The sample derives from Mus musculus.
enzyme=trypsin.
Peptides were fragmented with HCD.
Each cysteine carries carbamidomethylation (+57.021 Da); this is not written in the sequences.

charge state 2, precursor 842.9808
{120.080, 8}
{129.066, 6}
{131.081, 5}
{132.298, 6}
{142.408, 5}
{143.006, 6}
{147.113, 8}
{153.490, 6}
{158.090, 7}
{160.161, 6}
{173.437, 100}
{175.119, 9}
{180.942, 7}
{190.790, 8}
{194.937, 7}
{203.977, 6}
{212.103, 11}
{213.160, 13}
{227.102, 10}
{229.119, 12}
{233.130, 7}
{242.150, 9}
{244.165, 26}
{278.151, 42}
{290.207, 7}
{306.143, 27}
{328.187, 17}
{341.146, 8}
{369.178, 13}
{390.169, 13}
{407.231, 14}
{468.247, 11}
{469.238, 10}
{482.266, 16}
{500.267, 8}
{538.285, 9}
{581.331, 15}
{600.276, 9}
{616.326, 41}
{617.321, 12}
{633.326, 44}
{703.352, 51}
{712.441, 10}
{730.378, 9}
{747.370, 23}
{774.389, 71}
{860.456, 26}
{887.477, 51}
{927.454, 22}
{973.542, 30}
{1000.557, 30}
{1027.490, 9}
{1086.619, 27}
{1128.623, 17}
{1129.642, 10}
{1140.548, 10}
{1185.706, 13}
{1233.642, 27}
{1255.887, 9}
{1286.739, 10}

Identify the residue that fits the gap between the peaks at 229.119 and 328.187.
The gap amounts to 99.068; the matching residue is valine (V) at residue mass 99.068.

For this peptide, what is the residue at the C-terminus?
Lysine (K).

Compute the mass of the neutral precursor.
1683.947 Da, where the mass equals 2 times (m/z − 1.00728).

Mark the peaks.
y1 +K: 147.113
y2 +P: 244.165
y3 +Y: 407.231
y5 +PE: 633.326
y6 +N: 747.370
y7 +L: 860.456
y8 +L: 973.542
y9 +L: 1086.619
y10 +V: 1185.706
y11 +T: 1286.739
b2 +LD: 229.119
b3 +V: 328.187
b5 +AT: 500.267
b5-H2O: 482.266
b6-H2O: 581.331
internal NPE: 341.146
internal PEY: 390.169

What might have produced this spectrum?
LDVATVLLLNPEYPK
Chance of being right: 0.99
Alternative assignments: none